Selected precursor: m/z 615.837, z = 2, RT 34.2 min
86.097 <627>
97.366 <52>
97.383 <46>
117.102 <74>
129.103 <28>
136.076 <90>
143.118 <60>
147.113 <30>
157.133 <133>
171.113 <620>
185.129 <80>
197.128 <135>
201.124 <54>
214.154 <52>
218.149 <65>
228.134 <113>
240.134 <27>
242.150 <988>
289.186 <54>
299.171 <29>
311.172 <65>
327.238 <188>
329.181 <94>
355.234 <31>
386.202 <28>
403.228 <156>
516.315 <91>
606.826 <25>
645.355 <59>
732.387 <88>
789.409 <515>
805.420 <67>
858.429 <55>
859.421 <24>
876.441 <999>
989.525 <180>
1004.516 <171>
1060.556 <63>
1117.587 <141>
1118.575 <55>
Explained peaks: Imm-L/I 86.097, y1-H2O+ 129.103, a2+ 143.118, y1+ 147.113, AL-CO internal 157.133, b2+ 171.113, AL internal 185.129, y2-NH3+ 201.124, a3+ 214.154, y2+ 218.149, IN internal 228.134, b3+ 242.150, y3+ 289.186, INA internal 299.171, a4+ 327.238, GALS internal 329.181, b4+ 355.234, y4-NH3+ 386.202, y4+ 403.228, y5+ 516.315, precursor-H2O++ 606.826, y6+ 645.355, y7+ 732.387, y8+ 789.409, y9-H2O+ 858.429, y9-NH3+ 859.421, y9+ 876.441, y10+ 989.525, y11+ 1060.556, y12+ 1117.587
Leading candidate: LGALSGSEINAAK
Chance of being right: 99%
Mods: none | Chemical formula: C52H91N15O19 | Theoretical neutral mass: 1229.6616 Da | Protein: Tyrosine--tRNA ligase (tyrS, A1B3B3) | Organism: Paracoccus denitrificans | Order not fixed by the main ion series: none

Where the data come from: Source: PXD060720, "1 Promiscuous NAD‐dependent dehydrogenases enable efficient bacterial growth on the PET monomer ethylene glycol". In terms of species, the sample is from Paracoccus denitrificans SD1. Sample details: material: cells. Proteins were cut into peptides with trypsin. Fragmentation by HCD; spectra measured on Orbitrap Exploris 480.